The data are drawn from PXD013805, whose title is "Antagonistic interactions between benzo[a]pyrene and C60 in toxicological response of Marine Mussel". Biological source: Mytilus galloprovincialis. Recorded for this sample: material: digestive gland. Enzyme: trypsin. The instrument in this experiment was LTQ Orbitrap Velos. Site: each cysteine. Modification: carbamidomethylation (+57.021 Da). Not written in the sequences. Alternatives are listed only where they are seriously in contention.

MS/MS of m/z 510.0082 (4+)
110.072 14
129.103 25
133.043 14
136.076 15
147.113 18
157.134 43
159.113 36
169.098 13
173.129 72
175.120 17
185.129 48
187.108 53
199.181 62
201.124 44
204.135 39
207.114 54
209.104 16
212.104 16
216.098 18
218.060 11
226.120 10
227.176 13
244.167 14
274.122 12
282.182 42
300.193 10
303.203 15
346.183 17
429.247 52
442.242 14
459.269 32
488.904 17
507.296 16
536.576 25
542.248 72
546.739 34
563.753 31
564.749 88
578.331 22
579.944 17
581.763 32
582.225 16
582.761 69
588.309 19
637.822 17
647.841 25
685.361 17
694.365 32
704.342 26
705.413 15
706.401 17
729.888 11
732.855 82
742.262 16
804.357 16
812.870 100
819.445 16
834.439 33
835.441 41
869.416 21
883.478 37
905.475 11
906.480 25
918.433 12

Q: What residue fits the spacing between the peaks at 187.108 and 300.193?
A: Between the peaks lies a gap of 113.085, matching leucine or isoleucine (L/I), for which the residue mass is 113.084.

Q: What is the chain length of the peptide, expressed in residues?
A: A total of 21 residues.

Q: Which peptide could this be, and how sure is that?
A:
* VSLICGGGSGHEPAHAGFVGK, probability 0.99

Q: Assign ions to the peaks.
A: 110.072 [H immonium]; 129.103 [y1-H2O+]; 133.043 [C(cam) immonium]; 147.113 [y1+]; 159.113 [a2+]; 169.098 [b2-H2O+]; 187.108 [b2+]; 204.135 [y2+]; 282.182 [b3-H2O+]; 300.193 [b3+]; 303.203 [y3+]; 442.242 [y9++]; 488.904 [y16+++]; 507.296 [y5+]; 542.248 [y17+++]; 578.331 [y6+]; 579.944 [y18+++]; 704.342 [y15++]; 732.855 [y16++]; 804.357 [y17-NH3++]; 812.870 [y17++]; 869.416 [y18++]; 883.478 [y9+]

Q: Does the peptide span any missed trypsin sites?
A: There are none.

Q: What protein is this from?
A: Triokinase/FMN cyclase (MGAL_10B079231, A0A8B6CPN8), residues 53 to 73 (not unique: other genes encoding it, 1).

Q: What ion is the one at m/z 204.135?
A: That peak, m/z 204.135, is y2+: the last 2 residues (GK), charge 1+.